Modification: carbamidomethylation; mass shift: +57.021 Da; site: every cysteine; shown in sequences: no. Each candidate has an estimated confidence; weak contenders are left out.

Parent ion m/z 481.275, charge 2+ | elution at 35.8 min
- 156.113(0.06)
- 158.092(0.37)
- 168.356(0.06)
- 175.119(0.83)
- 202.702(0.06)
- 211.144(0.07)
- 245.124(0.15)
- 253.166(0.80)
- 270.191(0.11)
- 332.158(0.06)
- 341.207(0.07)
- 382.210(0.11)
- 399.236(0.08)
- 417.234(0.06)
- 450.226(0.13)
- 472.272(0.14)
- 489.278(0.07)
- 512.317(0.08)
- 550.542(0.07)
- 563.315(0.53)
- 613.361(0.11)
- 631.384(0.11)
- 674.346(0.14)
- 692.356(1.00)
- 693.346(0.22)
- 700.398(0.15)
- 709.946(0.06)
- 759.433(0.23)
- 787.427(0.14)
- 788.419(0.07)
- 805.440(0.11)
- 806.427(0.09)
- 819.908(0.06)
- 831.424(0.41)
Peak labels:
y1: 175.119
y4: 450.226
y5: 563.315
y6: 692.356
b2: 270.191
b3: 399.236
b4: 512.317
b5: 613.361
b6: 700.398
b7: 787.427
y1-NH3: 158.092
y2-NH3: 245.124
y3-NH3: 332.158
y6-H2O: 674.346
y7-NH3: 831.424
b2-NH3: 253.166
b3-NH3: 382.210
a7: 759.433
precursor-H2O^2: 472.272
Interpretation: IRELTSSR [firm, 99%]
PTMs: none
Chemical formula: C39H72N14O14
Cleavages seen: 6 of 7
Protein match: DNA replication licensing factor MCM6 (MCM6, Q14566)
Residues: 123-130
Species: Homo sapiens
Order taken from the database: I1-R2

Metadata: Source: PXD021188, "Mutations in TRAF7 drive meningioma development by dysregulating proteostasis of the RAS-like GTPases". Derived from Homo sapiens. Tryptic digests of meningeal cells; about 3 µg peptides on an Ultimate 3000 RSLCnano with in-house C18 column and 140 min gradient, coupled to a Q Exactive HF; data-dependent top-16 acquisition, positive mode, HCD. Recorded for this sample: material: primary meningeal cells; extract: tryptic digest, total proteome. Proteolysis: trypsin. Measured on Q Exactive HF.